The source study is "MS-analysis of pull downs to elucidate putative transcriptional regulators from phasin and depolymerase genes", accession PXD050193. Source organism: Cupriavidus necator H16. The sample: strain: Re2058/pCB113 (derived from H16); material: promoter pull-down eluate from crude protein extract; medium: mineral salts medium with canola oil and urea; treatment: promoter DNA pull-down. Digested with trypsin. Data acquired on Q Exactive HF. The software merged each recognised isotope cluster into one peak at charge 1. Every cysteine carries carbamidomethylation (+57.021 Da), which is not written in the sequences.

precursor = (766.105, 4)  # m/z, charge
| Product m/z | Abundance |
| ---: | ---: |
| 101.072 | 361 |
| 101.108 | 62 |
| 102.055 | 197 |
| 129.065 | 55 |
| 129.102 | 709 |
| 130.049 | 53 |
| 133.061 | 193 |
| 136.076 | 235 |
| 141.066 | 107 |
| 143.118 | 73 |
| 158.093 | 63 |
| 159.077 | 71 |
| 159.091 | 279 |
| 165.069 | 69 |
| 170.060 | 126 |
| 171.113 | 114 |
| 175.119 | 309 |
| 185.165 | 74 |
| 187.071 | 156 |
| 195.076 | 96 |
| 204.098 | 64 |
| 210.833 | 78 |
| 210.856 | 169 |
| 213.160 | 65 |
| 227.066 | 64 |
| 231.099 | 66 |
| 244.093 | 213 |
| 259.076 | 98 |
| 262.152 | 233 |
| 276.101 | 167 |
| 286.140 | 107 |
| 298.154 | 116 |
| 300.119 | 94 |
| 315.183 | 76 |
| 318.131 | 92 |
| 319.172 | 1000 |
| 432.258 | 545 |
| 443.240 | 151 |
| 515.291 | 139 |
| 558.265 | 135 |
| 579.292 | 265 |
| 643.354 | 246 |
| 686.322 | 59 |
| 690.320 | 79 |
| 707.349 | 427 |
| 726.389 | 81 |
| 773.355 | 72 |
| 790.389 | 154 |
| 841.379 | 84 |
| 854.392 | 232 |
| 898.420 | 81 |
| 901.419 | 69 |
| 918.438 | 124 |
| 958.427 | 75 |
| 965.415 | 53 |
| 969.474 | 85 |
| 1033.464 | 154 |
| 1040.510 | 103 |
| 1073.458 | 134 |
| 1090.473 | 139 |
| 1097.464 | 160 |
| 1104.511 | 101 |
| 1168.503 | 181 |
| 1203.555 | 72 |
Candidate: KWQDQSGQDKYSTEIVADQM(+15.99)QM(+15.99)LGSR (very high, 99%)
PTMs: oxidation on M20 and oxidation on M22; Chemical formula: C127H201N37O47S2; Share of listed intensity explained: 75%; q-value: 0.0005; Observed mass: 3060.391 Da
Annotated peaks: 175.119 is y1 | 262.152 is y2 | 319.172 is y3 | 432.258 is y4 | 579.292 is y5 | 707.349 is y6 | 854.392 is y7 | 1097.464 is y9 | 1168.503 is y10 | 315.183 is b2 | 158.093 is b2^2 | 443.240 is b3 | 558.265 is b4 | 686.322 is b5 | 773.355 is b6 | 958.427 is b8 | 1073.458 is b9 | 841.379 is b14^2 | 1104.511 is b19^2 | 515.291 is y5-64 | 643.354 is y6-64 | 690.320 is y6-17 | 790.389 is y7-64 | 918.438 is y8-64 | 965.415 is y8-17 | 1033.464 is y9-64 | 298.154 is b2-17 | 101.108 is a1 | 143.118 is internal VA-28 | 159.077 is internal AD-28 | 171.113 is internal VA | 185.165 is internal IV-28 | 187.071 is internal AD | 213.160 is internal IV | 244.093 is internal QD | 276.101 is internal QM(+15.99) | 286.140 is internal VAD | 300.119 is internal STE-18 | 318.131 is internal STE | 101.072 is Imm-Q | 102.055 is Imm-E | 136.076 is Imm-Y | 159.091 is Imm-W